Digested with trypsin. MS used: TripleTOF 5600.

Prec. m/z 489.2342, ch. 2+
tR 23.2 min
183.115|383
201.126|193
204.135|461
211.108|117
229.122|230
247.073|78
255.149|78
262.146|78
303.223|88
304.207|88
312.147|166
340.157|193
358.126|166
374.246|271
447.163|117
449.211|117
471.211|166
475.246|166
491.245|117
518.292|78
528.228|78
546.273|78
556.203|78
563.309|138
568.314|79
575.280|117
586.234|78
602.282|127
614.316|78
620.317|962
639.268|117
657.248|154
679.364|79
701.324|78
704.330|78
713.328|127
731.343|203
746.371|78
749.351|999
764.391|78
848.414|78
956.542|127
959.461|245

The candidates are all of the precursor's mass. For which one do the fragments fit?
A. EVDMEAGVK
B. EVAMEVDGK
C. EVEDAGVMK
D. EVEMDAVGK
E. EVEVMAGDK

D
In terms of matched b and y ions, the counts are 4 for A, 4 for B, 4 for C, 6 for D and 4 for E.

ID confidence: very strong, 99%
Explained peaks:
m/z 201.126: a2+
m/z 204.135: y2+
m/z 211.108: b2-H2O+
m/z 229.122: b2+
m/z 340.157: b3-H2O+
m/z 374.246: y4+
m/z 620.317: y6+
m/z 657.248: b6-H2O+
m/z 731.343: y7-H2O+
m/z 749.351: y7+
m/z 848.414: y8+